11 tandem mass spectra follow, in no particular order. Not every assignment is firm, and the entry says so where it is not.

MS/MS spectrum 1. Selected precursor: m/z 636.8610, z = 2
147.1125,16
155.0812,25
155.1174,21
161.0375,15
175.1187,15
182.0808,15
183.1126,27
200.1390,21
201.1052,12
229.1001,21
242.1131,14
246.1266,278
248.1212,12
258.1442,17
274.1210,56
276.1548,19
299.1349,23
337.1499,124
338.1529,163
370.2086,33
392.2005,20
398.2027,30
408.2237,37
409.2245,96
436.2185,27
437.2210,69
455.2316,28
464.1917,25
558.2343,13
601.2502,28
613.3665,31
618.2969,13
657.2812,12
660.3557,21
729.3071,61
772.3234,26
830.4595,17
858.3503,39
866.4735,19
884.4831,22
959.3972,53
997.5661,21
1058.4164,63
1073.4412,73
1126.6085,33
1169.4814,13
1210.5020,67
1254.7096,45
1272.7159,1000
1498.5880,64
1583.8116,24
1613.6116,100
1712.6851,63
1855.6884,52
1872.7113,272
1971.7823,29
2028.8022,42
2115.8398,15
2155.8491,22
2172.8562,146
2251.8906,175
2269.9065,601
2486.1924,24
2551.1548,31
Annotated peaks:
mz,ion
1272.7159,parent
1126.6085,b11
613.3665,b6
884.4831,b9
997.5661,b10
660.3557,y6
276.1548,y2
866.4735,b9-H2O
830.4595,y8
258.1442,y2-H2O
147.1125,y1
What it could be:
1. VSNK[+14.0157]GLPSSIEK, probability 30%

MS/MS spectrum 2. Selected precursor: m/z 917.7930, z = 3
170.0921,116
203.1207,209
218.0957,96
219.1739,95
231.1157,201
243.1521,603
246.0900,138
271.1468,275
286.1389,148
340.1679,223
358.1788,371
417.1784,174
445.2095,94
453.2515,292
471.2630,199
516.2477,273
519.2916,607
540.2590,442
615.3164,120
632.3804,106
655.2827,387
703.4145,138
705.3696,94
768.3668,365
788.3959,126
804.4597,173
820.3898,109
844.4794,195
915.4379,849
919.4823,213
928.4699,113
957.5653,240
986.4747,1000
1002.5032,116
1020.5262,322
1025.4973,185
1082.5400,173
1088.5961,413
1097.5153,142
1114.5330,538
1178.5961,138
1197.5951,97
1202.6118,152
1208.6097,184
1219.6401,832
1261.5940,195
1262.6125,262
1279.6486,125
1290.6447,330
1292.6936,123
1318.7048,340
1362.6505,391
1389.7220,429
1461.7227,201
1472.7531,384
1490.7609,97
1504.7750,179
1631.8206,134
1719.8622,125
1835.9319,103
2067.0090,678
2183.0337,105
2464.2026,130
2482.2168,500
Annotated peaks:
mz,ion
986.4747,y8
915.4379,y7
2067.0090,y18
243.1521,a2
1114.5330,y9
540.2590,y4
1389.7220,b13
1362.6505,y11
655.2827,y5
1472.7531,b14-H2O
358.1788,b3
768.3668,y6
1290.6447,b12
453.2515,b4-H2O
271.1468,b2
340.1679,b3-H2O
1461.7227,y12
471.2630,b4
1261.5940,y10
1025.4973,y18-NH3^2+
1097.5153,y9-NH3
1631.8206,y14
2464.2026,y22-NH3
1490.7609,b14
1197.5951,y21^2+
What it could be:
1. [+26.0157]-IMSLVDPNHSGLVTFQAFIDFMSR, probability 75%

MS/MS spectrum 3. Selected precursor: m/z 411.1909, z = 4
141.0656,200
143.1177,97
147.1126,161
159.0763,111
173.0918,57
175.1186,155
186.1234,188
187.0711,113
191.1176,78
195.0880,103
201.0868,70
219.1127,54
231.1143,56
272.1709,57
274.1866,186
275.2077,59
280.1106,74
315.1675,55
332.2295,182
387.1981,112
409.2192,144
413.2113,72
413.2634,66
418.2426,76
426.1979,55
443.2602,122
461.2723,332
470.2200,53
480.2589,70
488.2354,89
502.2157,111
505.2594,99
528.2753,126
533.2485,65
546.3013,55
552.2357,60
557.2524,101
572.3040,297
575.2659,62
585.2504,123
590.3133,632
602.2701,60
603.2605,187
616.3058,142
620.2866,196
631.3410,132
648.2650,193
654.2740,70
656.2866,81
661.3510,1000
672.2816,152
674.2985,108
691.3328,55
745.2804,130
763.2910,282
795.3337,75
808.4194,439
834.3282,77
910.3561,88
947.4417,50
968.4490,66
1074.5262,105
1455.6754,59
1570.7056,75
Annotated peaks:
mz,ion
661.3510,y6
590.3133,y5
808.4194,y7
461.2723,y4
572.3040,y5-H2O
186.1234,GK internal
332.2295,y3
147.1126,y1
443.2602,y4-H2O
187.0711,b2
159.0763,a2
502.2157,DDK[+14.0157]E internal
674.2985,b6
488.2354,DK[+14.0157]ET internal
656.2866,b6-H2O
191.1176,FA-CO internal
834.3282,b7
1570.7056,y13
201.0868,AE internal
968.4490,y8
1455.6754,y12
275.2077,y2
173.0918,AE-CO internal
426.1979,b4-H2O
315.1675,EGK internal
219.1127,FA internal
What it could be:
1. ADDK[+14.0157]ETC[+57.0215]FAEEGKK, probability 60%
2. ADD[+14.0157]KETC[+57.0215]FAEEGKK, probability 10%
3. AD[+14.0157]DKETC[+57.0215]FAEEGKK, probability 10%
4. ADDKE[+14.0157]TC[+57.0215]FAEEGKK, probability 5%
These differ only in where the modification sits.

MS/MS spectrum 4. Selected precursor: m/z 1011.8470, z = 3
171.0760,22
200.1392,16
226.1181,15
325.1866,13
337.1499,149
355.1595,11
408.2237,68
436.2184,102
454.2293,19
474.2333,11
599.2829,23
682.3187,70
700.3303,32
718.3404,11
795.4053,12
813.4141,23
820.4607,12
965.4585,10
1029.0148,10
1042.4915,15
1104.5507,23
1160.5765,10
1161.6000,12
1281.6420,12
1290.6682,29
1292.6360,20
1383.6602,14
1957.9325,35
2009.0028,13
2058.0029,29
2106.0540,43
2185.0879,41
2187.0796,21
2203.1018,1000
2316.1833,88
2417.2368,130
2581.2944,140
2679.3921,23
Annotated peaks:
mz,ion
2203.1018,y19
337.1499,b3-H2O
2417.2368,y21
436.2184,b4-H2O
2316.1833,y20
2106.0540,y18
2185.0879,y19-H2O
700.3303,b6-H2O
1290.6682,y22^2+
813.4141,b7-H2O
599.2829,b5-H2O
2679.3921,y23
454.2293,b4
226.1181,PQ internal
325.1866,PQV internal
2009.0028,y17
820.4607,y7
1281.6420,y22-H2O^2+
718.3404,b6
355.1595,b3
What it could be:
1. EPQVYTLPPSQEEMTK[+14.0157]NQVSLTC[+57.0215]LVK, probability 25%
2. EPQVYTLPPSQE[+14.0157]EMTKNQVSLTC[+57.0215]LVK, probability 5%
3. EPQVYTLPPSQEE[+14.0157]MTKNQVSLTC[+57.0215]LVK, probability 5%
These differ only in where the modification sits.

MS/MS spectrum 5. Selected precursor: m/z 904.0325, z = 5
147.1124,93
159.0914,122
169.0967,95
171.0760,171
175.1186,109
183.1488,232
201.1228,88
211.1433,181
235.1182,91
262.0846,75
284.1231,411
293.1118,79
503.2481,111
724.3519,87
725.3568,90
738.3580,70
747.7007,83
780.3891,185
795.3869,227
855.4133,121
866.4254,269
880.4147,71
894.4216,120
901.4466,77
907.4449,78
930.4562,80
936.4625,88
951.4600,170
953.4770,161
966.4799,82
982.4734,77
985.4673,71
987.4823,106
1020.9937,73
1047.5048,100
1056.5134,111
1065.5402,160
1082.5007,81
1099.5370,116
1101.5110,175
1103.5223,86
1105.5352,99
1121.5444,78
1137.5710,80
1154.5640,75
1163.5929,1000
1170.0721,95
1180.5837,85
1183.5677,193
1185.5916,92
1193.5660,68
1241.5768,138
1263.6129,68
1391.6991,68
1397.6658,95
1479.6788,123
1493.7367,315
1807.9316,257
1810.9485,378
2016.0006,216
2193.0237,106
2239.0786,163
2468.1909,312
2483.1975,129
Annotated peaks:
mz,ion
1163.5929,y11
284.1231,PAD internal
2468.1909,b20
866.4254,y8
795.3869,y7
780.3891,y15^2+
2193.0237,y38-H2O^2+
1047.5048,b17-NH3^2+
1170.0721,b19^2+
1397.6658,b11-NH3
147.1124,y1
724.3519,y6
901.4466,y17-H2O^2+
1154.5640,b9-H2O
1391.6991,y13
What it could be:
1. LK[+14.0157]EC[+57.0215]C[+57.0215]EKPLLEKSHC[+57.0215]IAEVENDEMPADLPSLAADFVESK, probability 15%
2. LKEC[+57.0215]C[+57.0215]EK[+14.0157]PLLEKSHC[+57.0215]IAEVENDEMPADLPSLAADFVESK, probability 15%
These differ only in where the modification sits.

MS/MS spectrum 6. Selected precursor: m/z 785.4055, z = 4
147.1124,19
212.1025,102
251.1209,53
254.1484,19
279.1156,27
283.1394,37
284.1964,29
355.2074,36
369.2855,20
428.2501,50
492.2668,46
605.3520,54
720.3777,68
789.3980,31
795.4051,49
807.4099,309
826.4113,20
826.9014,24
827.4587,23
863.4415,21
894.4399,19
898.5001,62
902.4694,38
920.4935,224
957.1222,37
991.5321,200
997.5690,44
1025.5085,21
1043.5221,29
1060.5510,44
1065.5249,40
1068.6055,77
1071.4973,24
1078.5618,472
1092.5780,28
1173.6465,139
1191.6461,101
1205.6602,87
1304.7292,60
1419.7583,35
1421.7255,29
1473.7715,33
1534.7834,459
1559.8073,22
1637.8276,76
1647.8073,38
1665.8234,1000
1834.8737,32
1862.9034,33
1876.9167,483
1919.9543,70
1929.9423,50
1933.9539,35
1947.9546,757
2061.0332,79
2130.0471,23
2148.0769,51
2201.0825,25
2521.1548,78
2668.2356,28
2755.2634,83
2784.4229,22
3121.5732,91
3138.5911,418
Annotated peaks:
mz,ion
1665.8234,b16
1947.9546,b19
1876.9167,b18
1078.5618,y10
1534.7834,b15
3138.5911,parent
807.4099,y7
920.4935,y8
991.5321,y9
1173.6465,y11-H2O
212.1025,PN internal
1191.6461,y11
1205.6602,b12
2061.0332,b20
1068.6055,b11
1637.8276,a16
1919.9543,a19
720.3777,y6
898.5001,b9
1304.7292,b13
605.3520,y5
2148.0769,b21
1929.9423,b19-H2O
428.2501,b4
492.2668,y4
1060.5510,y10-H2O
997.5690,b10
1065.5249,b21-H2O^2+
1647.8073,b16-H2O
283.1394,PNA internal
355.2074,y3
1419.7583,b14
1933.9539,y18
1473.7715,y14
1834.8737,y17
789.3980,y7-H2O
2201.0825,b22-H2O
2130.0471,b21-H2O
827.4587,b8
147.1124,y1
What it could be:
1. K[+14.0157]VADALTNAVAHVDDMPNALSALSDLHAHK, probability 75%
2. KVAD[+14.0157]ALTNAVAHVDDMPNALSALSDLHAHK, probability 10%
These differ only in where the modification sits.

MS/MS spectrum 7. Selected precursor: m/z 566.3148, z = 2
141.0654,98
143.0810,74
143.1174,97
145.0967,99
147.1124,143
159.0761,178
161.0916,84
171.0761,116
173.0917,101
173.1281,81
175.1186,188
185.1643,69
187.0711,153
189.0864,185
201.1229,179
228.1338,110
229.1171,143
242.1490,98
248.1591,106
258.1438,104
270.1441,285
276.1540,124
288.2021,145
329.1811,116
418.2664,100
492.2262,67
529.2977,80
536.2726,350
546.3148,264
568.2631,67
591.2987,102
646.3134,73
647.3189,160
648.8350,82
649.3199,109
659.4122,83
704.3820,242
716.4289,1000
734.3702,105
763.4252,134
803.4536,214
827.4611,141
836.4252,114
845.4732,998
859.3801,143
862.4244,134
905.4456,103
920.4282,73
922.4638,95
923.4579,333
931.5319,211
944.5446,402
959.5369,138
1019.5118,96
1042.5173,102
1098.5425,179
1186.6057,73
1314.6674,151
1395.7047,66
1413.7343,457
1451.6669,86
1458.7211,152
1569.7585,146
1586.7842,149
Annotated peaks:
mz,ion
704.3820,y6
803.4536,y7
147.1124,y1
959.5369,y8
329.1811,b3
248.1591,y2
591.2987,y5
173.0917,b2
145.0967,a2
492.2262,y4
What it could be:
1. TAK[+27.9949]VLVEDTK, probability 40%

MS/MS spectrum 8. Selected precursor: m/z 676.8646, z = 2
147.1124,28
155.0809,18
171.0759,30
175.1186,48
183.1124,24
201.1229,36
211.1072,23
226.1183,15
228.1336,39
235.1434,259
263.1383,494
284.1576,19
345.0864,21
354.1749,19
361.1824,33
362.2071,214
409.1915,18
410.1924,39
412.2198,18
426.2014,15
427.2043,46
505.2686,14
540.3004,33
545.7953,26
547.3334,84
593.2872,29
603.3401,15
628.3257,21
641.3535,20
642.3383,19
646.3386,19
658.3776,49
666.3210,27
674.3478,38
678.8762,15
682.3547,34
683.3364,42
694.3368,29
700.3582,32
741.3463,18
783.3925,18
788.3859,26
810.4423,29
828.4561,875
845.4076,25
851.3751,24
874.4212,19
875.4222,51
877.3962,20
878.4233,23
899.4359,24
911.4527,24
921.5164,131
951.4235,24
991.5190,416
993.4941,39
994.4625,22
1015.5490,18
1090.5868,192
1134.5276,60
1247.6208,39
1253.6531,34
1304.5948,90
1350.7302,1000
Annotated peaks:
mz,ion
828.4561,y7
263.1383,b2
991.5190,y8
235.1434,a2
362.2071,b3
1090.5868,y9
1253.6531,y10
682.3547,PQQK[+14.0157]GE internal
810.4423,y7-H2O
147.1124,y1
545.7953,y9^2+
354.1749,PQQ internal
603.3401,y5
426.2014,YVY internal
226.1183,PQ internal
What it could be:
1. VYVYPQQK[+14.0157]GEK, probability 70%
2. VYVYPQQKGE[+14.0157]K, probability 15%
These differ only in where the modification sits.

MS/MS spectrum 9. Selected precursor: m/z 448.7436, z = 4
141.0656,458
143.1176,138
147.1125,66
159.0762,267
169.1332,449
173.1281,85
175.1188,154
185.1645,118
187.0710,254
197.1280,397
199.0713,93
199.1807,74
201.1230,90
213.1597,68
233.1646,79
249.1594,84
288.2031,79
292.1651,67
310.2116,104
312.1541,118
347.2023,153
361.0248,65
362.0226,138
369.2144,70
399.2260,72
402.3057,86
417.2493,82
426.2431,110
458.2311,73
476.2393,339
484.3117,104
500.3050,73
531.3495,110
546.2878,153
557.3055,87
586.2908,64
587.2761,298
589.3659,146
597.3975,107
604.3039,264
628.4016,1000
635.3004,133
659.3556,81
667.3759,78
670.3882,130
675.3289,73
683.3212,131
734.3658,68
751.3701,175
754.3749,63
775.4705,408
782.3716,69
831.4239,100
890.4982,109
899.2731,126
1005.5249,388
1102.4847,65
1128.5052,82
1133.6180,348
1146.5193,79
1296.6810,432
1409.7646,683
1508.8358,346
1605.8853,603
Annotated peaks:
mz,ion
628.4016,y5
1409.7646,y11
1605.8853,y13
169.1332,PV-CO internal
1296.6810,y10
775.4705,y6
197.1280,PV internal
1005.5249,y8
1133.6180,y9
1508.8358,y12
159.0762,a2
187.0710,b2
185.1645,VL-CO internal
312.1541,DPV internal
531.3495,y4
890.4982,y7
310.2116,PVL internal
402.3057,y3
369.2144,PEK[+14.0157] internal
213.1597,VL internal
292.1651,YK internal
147.1125,y1
What it could be:
1. ADPVLYKDDFPEK[+14.0157]LK, probability 70%
2. ADPVLYKDDFPEKLK[+14.0157], probability 15%
These differ only in where the modification sits.

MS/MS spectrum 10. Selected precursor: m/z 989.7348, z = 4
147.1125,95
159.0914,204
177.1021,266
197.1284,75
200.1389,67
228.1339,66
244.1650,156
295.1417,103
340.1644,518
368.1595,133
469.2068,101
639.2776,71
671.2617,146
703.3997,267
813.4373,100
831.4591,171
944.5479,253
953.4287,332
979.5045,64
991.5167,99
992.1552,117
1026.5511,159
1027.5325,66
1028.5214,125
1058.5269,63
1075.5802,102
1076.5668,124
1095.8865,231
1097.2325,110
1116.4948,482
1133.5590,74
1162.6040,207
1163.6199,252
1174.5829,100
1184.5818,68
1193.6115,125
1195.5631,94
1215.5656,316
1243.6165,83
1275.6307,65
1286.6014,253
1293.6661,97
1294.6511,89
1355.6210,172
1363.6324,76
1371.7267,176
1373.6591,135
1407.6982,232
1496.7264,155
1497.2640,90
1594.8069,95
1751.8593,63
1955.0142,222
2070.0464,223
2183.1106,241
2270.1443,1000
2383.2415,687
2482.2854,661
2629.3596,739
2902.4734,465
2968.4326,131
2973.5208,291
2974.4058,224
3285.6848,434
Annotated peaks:
mz,ion
2270.1443,y19
2629.3596,y22
2383.2415,y20
2482.2854,y21
340.1644,a2
2902.4734,y24
3285.6848,y28
2973.5208,y25
177.1021,a1
2183.1106,y18
1095.8865,y28^3+
2070.0464,y17
1955.0142,y16
1371.7267,y23^2+
1026.5511,y8
671.2617,b5
368.1595,b2
469.2068,b3
813.4373,y13^2+
1594.8069,y27^2+
200.1389,NL-CO internal
228.1339,NL internal
What it could be:
1. [+57.0215]-FYTSDPSQAC[+57.0215]LFVLSLDTLDRDQLSPQYVHNLR, probability 65%

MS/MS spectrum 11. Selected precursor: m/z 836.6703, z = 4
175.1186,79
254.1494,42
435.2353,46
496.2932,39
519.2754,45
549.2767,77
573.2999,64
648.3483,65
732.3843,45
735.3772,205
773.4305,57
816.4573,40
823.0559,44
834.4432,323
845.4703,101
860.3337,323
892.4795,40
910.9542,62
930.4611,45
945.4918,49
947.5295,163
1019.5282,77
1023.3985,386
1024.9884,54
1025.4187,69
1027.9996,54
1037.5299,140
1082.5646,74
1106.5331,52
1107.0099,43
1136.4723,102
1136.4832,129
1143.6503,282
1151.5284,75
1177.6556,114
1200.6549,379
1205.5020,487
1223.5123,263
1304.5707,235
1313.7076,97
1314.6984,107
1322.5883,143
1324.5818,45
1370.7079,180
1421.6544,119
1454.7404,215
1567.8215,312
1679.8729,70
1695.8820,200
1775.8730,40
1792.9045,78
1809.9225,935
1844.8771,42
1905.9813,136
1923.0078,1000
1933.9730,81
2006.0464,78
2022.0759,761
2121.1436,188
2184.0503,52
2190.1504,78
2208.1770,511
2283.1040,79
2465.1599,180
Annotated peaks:
mz,ion
1923.0078,y16
1809.9225,y15
2022.0759,y17
2208.1770,y19
1205.5020,b10-H2O
1023.3985,b8
860.3337,b7
1567.8215,y13
1223.5123,b10
1304.5707,b11-H2O
1454.7404,y12
1695.8820,y14
2121.1436,y18
1322.5883,b11
1905.9813,y16-NH3
1136.4832,b9
1421.6544,b12
175.1186,y1
2190.1504,y19-H2O
1792.9045,y15-NH3
1082.5646,y9
573.2999,y5
945.4918,y8
816.4573,y7
What it could be:
1. RMPC[+57.0215]AEDYLSVVLNQLC[+57.0215]VLHEK[+14.0157]TPVSDR, probability 85%
Error: -0.1 ppm

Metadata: Species sampled: Homo sapiens. Observational proteomic study comparing podocyte proteins in laser-microdissected glomeruli from kidney biopsies of adults with minimal change disease and primary focal segmental glomerulosclerosis against membranous nephropathy (proteinuric control) and time-zero kidney transplant biopsies (nonproteinuric control). Each case was processed and analysed separately by label-free LC-MS/MS. Sample details: material: kidney glomeruli (laser-microdissected, FFPE biopsy); clinical group: membranous nephropathy. The protease here was trypsin. Tandem mass spectra were obtained on Q Exactive.